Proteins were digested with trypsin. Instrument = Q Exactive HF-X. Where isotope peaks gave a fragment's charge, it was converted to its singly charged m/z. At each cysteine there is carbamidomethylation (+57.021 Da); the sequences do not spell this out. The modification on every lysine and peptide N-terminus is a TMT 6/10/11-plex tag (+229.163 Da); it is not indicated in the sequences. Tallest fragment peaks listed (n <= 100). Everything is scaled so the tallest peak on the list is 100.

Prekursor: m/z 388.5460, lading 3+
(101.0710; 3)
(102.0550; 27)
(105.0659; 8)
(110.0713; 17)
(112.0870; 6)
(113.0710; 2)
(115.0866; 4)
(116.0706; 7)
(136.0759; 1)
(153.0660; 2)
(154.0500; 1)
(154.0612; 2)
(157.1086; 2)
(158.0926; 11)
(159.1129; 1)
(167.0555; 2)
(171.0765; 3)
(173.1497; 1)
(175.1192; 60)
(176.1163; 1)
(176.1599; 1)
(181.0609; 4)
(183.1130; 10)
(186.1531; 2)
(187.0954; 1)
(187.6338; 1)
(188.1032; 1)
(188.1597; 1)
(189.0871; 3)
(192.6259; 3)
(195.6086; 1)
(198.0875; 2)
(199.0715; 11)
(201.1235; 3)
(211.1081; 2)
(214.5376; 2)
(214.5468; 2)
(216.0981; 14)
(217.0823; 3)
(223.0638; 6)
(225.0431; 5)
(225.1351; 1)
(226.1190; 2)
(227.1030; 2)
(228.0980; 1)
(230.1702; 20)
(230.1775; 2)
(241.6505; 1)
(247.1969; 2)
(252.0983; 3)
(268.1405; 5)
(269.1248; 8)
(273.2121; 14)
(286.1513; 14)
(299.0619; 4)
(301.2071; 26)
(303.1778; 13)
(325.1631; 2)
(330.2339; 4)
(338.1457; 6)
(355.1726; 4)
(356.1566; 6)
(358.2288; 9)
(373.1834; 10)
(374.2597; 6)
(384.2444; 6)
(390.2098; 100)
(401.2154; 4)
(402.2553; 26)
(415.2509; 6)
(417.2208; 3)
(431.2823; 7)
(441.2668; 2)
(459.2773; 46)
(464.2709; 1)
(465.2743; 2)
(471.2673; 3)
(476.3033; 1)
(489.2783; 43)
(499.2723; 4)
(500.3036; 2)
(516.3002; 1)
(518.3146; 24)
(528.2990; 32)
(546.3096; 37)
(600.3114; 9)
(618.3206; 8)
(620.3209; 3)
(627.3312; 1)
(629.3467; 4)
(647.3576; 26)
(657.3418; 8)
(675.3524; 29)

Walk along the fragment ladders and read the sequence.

Neutral mass 1162.616 Da (precursor m/z 388.5460, 3+).

From the C-terminus, the y series, with water plus one proton (19.018) as its origin:
y1 175.1192: +156.1014 = R
y2 303.1778: +128.0586 = Q
y3 390.2098: +87.0320 = S
y4 489.2783: +99.0685 = V
y5 618.3206: +129.0423 = E
Taking the last y ion from MH+ leaves 545.30 = a mass that would fit C(+57.02) + R, after taking off the terminal +229.16

b series from the N-terminal end, starting value H+ (1.007):
b1 301.2071: +300.1998 = A with the terminal +229.16
b2 402.2553: +101.0482 = T
b3 459.2773: +57.0220 = G
b4 546.3096: +87.0323 = S
b5 675.3524: +129.0428 = E

The matching sequence is ATGSEVSQR, which has a calculated mass of 1162.615 Da.

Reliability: firm
Annotated peaks: immonium Q at 101.0710, immonium E at 102.0550, immonium R-NH3 at 112.0870, y1-H2O at 157.1086, y1-NH3 at 158.0926, y1 at 175.1192, y3-NH3++ at 187.0954, int SQ-CO at 188.1032, int SE-CO at 189.0871, y3++ at 195.6086, int SQ-H2O at 198.0875, int SE-H2O at 199.0715, int SQ at 216.0981, int SE at 217.0823, whole tag at 230.1702, a1 at 273.2121, y2-NH3 at 286.1513, b1 at 301.2071, y2 at 303.1778, y3-NH3 at 373.1834, a2 at 374.2597, b2-H2O at 384.2444, y3 at 390.2098, b2 at 402.2553, a3 at 431.2823, b3-H2O at 441.2668, b3 at 459.2773, y4-H2O at 471.2673, y4 at 489.2783, a4 at 518.3146, b4-H2O at 528.2990, b4 at 546.3096, y5-H2O at 600.3114, y5 at 618.3206, a5 at 647.3576, b5-H2O at 657.3418, b5 at 675.3524